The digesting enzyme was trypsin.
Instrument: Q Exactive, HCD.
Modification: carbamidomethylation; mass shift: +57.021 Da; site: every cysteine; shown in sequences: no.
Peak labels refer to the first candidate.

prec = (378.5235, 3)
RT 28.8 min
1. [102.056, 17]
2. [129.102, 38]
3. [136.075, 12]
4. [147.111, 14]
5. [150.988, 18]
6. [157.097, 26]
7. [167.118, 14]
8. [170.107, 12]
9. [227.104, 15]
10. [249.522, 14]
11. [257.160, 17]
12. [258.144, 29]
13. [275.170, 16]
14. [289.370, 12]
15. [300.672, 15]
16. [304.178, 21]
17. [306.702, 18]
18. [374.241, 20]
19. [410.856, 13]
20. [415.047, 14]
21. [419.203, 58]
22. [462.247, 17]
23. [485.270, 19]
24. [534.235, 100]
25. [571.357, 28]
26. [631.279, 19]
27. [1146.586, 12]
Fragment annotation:
y1 +K 147.111
y2 +Q 275.170
y3 +V 374.241
y5(2+) +PE 300.672
b2 +RF 304.178
b3 +D 419.203
b4 +D 534.235
b5 +P 631.279
y1-H2O 129.102
y2-H2O 257.160
y2-NH3 258.144
y4-H2O 485.270
internal PE 227.104
immonium E 102.056
Top candidate: RFDDPEVQK - 99%
PTMs: none
Chemical formula: C49H76N14O17
Explained intensity: 65%
Cleavages seen: 7 of 8